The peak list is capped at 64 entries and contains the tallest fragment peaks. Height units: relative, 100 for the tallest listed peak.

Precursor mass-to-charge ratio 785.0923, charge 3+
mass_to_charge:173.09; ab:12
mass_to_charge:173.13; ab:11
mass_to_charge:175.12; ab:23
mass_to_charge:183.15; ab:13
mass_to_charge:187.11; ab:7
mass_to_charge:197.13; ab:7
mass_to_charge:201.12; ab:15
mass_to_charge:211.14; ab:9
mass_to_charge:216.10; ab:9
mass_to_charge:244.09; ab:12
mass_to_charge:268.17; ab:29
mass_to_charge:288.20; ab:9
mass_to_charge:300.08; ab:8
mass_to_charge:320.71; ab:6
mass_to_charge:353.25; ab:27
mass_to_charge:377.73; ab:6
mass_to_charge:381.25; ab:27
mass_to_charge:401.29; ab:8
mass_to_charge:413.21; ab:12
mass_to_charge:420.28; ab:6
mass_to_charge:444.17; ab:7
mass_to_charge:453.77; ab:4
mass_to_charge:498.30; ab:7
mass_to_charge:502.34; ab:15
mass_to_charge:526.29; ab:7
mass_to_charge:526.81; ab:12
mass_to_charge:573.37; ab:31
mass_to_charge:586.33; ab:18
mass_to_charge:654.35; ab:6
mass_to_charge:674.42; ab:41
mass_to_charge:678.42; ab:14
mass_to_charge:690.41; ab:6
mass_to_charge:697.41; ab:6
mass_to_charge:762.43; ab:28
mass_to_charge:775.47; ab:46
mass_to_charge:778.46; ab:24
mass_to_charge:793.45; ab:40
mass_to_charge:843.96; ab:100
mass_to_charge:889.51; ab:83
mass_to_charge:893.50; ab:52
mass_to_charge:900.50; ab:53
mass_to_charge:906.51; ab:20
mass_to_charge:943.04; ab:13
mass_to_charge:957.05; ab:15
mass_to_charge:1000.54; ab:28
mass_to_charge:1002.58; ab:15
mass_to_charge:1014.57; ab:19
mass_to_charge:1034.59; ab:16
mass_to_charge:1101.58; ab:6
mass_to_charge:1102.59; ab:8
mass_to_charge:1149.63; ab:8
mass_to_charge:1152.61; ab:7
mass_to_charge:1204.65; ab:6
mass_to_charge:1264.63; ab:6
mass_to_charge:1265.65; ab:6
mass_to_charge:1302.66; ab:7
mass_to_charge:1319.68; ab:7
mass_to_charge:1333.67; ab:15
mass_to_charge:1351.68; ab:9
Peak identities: 173.09: internal-TA | 173.13: internal-TV-CO | 175.12: y1 | 183.15: a2 | 201.12: internal-TV | 211.14: b2 | 216.10: internal-NT | 244.09: internal-QD | 268.17: b3 | 288.20: y2 | 353.25: a4 | 381.25: b4 | 401.29: y3 | 413.21: internal-PTVD | 502.34: y4 | 526.29: internal-PTVDL | 573.37: y5 | 674.42: y6 | 678.42: b7 | 775.47: y7 | 793.45: b8 | 889.51: y8 | 1034.59: b10 | 1149.63: b11 | 1204.65: y11 | 1264.63: b12 | 1265.65: b12 M+1 | 1302.66: y12-NH3 | 1319.68: y12 | 1333.67: b13-H2O | 1351.68: b13
Interpretation: LPGIPTVDLQDDSLNTTATLIR
Conf.: 0.99
Alternatives: none close
PTMs: none | Elemental formula: C102H173N27O36 | Precursor error: +0.6 ppm | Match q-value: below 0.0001 | Protein: RNA-binding protein 48 (Rbm48, Q8K2X2) | Location: 317-338 | Species: Mus musculus | Neutral mass: 2352.255 Da

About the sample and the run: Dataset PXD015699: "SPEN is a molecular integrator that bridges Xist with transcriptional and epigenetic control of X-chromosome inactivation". Sample species: Mus musculus. The sample: material: nuclear extract; extract: GFP-trap immunoprecipitate. Cleaved with trypsin. Fragment spectra were generated by HCD and measured on Q Exactive HF-X.